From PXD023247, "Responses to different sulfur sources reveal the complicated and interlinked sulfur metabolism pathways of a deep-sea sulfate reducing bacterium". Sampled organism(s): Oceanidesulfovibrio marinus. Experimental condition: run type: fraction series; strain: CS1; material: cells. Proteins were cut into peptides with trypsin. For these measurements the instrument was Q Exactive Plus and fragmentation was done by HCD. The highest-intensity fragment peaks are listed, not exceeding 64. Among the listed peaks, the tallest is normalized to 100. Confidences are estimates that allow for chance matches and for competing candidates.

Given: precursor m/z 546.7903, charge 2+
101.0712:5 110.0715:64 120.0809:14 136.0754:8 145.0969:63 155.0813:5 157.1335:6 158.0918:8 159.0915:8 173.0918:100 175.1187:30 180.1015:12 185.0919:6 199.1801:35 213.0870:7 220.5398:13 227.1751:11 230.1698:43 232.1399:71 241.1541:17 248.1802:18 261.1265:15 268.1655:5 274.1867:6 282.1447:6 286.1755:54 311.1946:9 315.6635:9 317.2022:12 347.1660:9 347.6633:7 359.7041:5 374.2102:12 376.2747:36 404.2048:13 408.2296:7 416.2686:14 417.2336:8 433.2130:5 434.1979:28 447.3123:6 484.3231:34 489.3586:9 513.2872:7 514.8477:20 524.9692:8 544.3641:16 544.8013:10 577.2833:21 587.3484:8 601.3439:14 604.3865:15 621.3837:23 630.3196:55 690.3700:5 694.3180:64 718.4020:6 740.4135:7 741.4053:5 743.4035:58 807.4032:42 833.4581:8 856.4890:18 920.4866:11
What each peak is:
  175.1187 y1 +R
  232.1399 y2 +G
  347.1660 y3 +D
  434.1979 y4 +S
  694.3180 y6 +M[+15.9949]L
  347.6633 y6²⁺
  807.4032 y7 +I
  404.2048 y7²⁺
  920.4866 y8 +I
  173.0918 b2 +TA
  286.1755 b3 +I
  158.0918 y1-NH3
  630.3196 y6-CH4SO
  315.6635 y6-CH4SO²⁺
  743.4035 y7-CH4SO
  856.4890 y8-CH4SO
  155.0813 b2-H2O
  268.1655 b3-H2O
  145.0969 a2
  199.1801 internal-II-CO
  227.1751 internal-II
  261.1265 internal-IM[+15.9949]
  374.2102 internal-IIM[+15.9949]
Top candidate: TAIIM[+15.9949]LSDGR
Confidence in the match: 0.99
Mods: oxidation on M5
Chemical formula: C45H81N13O16S
Matched intensity: 57%
Backbone bonds with an ion: 7 of 9
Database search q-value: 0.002
Taxon: Oceanidesulfovibrio marinus